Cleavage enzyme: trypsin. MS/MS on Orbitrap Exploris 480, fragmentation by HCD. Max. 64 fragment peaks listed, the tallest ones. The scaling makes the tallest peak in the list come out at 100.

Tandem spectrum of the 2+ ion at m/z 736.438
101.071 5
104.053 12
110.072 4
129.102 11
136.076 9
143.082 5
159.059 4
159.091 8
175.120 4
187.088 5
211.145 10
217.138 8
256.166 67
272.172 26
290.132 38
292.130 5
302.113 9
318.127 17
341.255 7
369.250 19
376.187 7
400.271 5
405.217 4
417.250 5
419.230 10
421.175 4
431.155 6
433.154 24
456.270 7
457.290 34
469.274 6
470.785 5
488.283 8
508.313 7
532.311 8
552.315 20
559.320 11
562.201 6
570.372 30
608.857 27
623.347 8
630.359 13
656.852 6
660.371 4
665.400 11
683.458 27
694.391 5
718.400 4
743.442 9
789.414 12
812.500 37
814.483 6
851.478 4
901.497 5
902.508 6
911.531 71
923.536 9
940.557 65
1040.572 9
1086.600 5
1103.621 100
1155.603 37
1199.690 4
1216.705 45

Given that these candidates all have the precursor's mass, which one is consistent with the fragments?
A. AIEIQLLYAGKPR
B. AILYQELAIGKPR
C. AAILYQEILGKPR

Result: C, AAILYQEILGKPR. b and y ions matched: 4 for A, 6 for B and 21 for C.

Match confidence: secure, 99%
Labelled peaks:
Imm-Q: 101.071
Imm-Y: 136.076
b2: 143.082
y1: 175.120
b3: 256.166
y2: 272.172
int. YQ: 292.130
a4: 341.255
b4: 369.250
y3: 400.271
int. LYQ: 405.217
int. YQE: 421.175
y4: 457.290
y8(2+): 470.785
b5: 532.311
y9(2+): 552.315
y5: 570.372
y10(2+): 608.857
b6: 660.371
y11(2+): 665.400
y6: 683.458
b7: 789.414
y7: 812.500
b8: 902.508
y8-NH3: 923.536
y8: 940.557
y9-NH3: 1086.600
y9: 1103.621
y10-NH3: 1199.690
y10: 1216.705
Likely interfering peptide: MWDEPALAAAQAAK [z=2] - b2 318.127, y4 417.250, b3 433.154, y5 488.283, y6 559.320, b4 562.201, y7 630.359, y8 743.442, y9 814.483, y10 911.531, y11 1040.572, y12 1155.603